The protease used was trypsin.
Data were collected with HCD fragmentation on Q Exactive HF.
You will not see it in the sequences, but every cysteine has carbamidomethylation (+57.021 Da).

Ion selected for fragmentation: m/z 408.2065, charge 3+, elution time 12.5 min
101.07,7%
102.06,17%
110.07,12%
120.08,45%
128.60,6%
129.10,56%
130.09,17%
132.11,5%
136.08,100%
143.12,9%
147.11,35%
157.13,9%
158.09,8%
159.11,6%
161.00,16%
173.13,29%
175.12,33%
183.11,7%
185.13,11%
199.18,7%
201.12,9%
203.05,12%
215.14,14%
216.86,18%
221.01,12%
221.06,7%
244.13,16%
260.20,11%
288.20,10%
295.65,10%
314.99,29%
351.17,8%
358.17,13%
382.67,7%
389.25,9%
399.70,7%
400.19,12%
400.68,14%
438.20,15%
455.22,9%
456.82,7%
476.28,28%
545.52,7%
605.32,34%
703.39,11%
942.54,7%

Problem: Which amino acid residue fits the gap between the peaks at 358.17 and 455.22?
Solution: A difference of 97.05 is observed; it matches proline (P), residue mass 97.05.

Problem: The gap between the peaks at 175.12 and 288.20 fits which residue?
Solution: The gap amounts to 113.08; the matching residue is leucine or isoleucine (L/I) at residue mass 113.08.

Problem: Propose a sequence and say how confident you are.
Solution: DKNPYESTIR
Posterior probability: 99%

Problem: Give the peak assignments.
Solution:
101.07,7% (unassigned)
102.06,17% (immonium E)
110.07,12% (unassigned)
120.08,45% (unassigned)
128.60,6% (unassigned)
129.10,56% (unassigned)
130.09,17% (unassigned)
132.11,5% (unassigned)
136.08,100% (immonium Y)
143.12,9% (unassigned)
147.11,35% (unassigned)
157.13,9% (unassigned)
158.09,8% (y1-NH3)
159.11,6% (unassigned)
161.00,16% (unassigned)
173.13,29% (unassigned)
175.12,33% (y1)
183.11,7% (unassigned)
185.13,11% (unassigned)
199.18,7% (unassigned)
201.12,9% (unassigned)
203.05,12% (unassigned)
215.14,14% (unassigned)
216.86,18% (unassigned)
221.01,12% (unassigned)
221.06,7% (unassigned)
244.13,16% (b2)
260.20,11% (unassigned)
288.20,10% (y2)
295.65,10% (unassigned)
314.99,29% (unassigned)
351.17,8% (unassigned)
358.17,13% (b3)
382.67,7% (unassigned)
389.25,9% (y3)
399.70,7% (unassigned)
400.19,12% (unassigned)
400.68,14% (unassigned)
438.20,15% (b4-NH3)
455.22,9% (b4)
456.82,7% (unassigned)
476.28,28% (y4)
545.52,7% (unassigned)
605.32,34% (y5)
703.39,11% (unassigned)
942.54,7% (unassigned)